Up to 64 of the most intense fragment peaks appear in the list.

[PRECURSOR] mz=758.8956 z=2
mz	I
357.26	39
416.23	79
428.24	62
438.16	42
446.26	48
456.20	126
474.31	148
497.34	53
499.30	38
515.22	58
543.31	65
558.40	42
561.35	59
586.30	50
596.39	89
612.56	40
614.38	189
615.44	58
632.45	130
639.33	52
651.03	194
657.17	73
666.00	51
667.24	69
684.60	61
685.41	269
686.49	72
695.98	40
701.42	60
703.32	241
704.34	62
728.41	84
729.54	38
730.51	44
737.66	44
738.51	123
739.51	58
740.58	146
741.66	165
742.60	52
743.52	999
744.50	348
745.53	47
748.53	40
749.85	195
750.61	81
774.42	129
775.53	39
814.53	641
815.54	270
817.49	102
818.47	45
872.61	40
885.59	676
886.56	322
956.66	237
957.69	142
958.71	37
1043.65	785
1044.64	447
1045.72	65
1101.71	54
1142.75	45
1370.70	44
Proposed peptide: SETGVSAAAPSVEALK
Confidence in the match: confident
Also possible: n/a
PTMs: none
Calculated mass: 1515.7781 Da
Backbone bonds with an ion: 8 of 15
Precursor neutral mass: 1515.777 Da
Termini: one end was not made by the enzyme
Order not fixed by the main ion series: S1-E2, T3-G4, P10-L15
Explained peaks:
  357.26 b4-H2O
  446.26 a5
  456.20 b5-H2O
  474.31 b5
  543.31 b6-H2O
  561.35 b6
  614.38 b7-H2O
  615.44 b7-H2O 13C
  632.45 b7
  651.03 y14^2
  685.41 b8-H2O
  686.49 b8-H2O 13C
  703.32 b8
  704.34 b8 13C
  743.52 y7
  744.50 y7 13C
  749.85 prec-H2O^2
  774.42 b9
  775.53 b9 13C
  814.53 y8
  815.54 y8 13C
  885.59 y9
  886.56 y9 13C
  956.66 y10
  957.69 y10 13C
  1043.65 y11
  1044.64 y11 13C
  1142.75 y12
  1370.70 b15

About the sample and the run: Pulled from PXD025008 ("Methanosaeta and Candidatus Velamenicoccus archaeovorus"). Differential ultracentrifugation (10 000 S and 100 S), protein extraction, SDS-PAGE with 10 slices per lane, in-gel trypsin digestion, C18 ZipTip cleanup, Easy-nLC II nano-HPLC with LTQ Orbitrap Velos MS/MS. Recorded for this sample: run type: fraction series; organism: Methanosaeta and Candidatus Velamenicoccus archaeovorus (enrichment culture); material: cells; medium: methanogenic medium with limonene as carbon source; extract: 10 000 S pellet (10kS cells); fraction: gel slice 02. Proteolysis: trypsin. Setup: LTQ Orbitrap Velos, CID. Fragment tolerance: 0.5 m/z.